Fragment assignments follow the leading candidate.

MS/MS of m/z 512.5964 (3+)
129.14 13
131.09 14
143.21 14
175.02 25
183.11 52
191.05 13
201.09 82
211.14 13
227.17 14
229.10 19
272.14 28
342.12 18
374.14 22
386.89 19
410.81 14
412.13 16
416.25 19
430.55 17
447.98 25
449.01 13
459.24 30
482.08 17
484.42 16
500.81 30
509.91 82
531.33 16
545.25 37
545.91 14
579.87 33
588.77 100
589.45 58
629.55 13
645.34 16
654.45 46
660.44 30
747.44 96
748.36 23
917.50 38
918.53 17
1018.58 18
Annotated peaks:
ion	m/z
y1	175.02
y3	416.25
y4	531.33
y5	660.44
y6	747.44
y8	917.50
y8^2	459.24
y9	1018.58
y9^2	509.91
y10^2	545.25
y11^2	588.77
y12^2	654.45
b2	229.10
y9-H2O^2	500.81
y11-H2O^2	579.87
y12-H2O^2	645.34
b2-H2O	211.14
b3-H2O	342.12
a2	201.09
y6+i	748.36
y8+i	918.53
Possible identities:
  EVMSATGISEDKIR (99%)
Calculated mass: 1534.7661 Da
Error: +0.8 ppm
Intensity explained: 67%
Backbone bonds with an ion: 10 of 13
Order not fixed by the main ion series: E1-V2, G7-I8, K12-I13

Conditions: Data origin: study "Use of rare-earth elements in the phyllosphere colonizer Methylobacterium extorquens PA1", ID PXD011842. Source species: Methylorubrum extorquens PA1. Conditions of this sample: strain: PA1; material: bacterial cells. Digestion: trypsin. Instrument used: Orbitrap Fusion. Fragmentation used: HCD. Fragment masses are of low resolution, good to about 0.5 m/z.